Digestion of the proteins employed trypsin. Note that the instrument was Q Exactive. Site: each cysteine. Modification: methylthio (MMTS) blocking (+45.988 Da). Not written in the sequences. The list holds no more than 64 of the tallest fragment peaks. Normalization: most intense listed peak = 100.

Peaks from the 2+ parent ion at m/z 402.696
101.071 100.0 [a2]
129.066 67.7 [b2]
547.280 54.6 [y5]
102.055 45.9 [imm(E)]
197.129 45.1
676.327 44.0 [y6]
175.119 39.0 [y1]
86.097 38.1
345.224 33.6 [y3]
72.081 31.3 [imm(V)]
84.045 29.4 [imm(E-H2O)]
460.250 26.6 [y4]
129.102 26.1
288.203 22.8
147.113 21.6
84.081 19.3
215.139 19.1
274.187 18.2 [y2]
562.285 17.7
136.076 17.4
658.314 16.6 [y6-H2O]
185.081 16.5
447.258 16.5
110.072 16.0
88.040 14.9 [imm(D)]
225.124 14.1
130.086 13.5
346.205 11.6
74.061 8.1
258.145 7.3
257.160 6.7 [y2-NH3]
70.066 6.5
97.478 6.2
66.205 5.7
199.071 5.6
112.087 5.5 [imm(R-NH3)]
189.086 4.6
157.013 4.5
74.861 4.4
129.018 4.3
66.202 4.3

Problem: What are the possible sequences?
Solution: GAESDAVR - high

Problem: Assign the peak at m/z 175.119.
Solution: That's y1 at m/z 175.119, in other words the last residue (R), charge 1+.

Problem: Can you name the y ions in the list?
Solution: y1, y2, y3, y4, y5 and y6.

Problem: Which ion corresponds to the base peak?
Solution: The annotation at m/z 101.071 is a2, which stands for the first 2 residues (GA), charge 1+, minus CO.

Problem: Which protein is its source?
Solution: Protein MSN5 (MSN5, P52918), residues 603 to 610.